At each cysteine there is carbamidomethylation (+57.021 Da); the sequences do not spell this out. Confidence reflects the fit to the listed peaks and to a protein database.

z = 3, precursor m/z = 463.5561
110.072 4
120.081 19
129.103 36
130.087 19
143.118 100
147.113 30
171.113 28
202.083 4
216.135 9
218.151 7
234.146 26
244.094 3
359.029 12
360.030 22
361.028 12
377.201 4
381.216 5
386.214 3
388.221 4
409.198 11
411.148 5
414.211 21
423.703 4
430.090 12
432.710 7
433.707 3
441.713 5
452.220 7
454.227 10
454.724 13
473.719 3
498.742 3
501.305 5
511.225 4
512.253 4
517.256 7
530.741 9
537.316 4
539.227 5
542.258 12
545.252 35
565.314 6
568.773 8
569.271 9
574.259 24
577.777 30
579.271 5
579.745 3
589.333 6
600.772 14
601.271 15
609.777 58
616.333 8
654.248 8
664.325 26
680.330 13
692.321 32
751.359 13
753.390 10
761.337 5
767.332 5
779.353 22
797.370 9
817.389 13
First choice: GLASNEHDLSM[+15.9949]AK - 99%
Mods: oxidation on M11; Theoretical neutral mass: 1387.6402 Da; Explained intensity: 54%; Bonds covered: 9 of 12
Fragment annotation: 143.118: a2; 609.777: y11 2+; 129.103: y1-H2O; 147.113: y1; 577.777: y11-CH4SO 2+; 171.113: b2; 574.259: y10 2+; 130.087: y1-NH3; 601.271: y11-H2O 2+ isotope; 600.772: y11-H2O 2+; 817.389: y7; 680.330: y6; 542.258: y10-CH4SO 2+; 409.198: y7 2+; 753.390: y7-CH4SO; 530.741: y9 2+; 616.333: y6-CH4SO; 218.151: y2; 452.220: y4; 501.305: y5-CH4SO; 388.221: y4-CH4SO; 110.072: immonium H; 202.083: internal SN; 377.201: y7-CH4SO 2+; 473.719: y8 2+; 498.742: y9-CH4SO 2+; 244.094: internal NE

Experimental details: Species: Homo sapiens. The peptide ions were fragmented by HCD.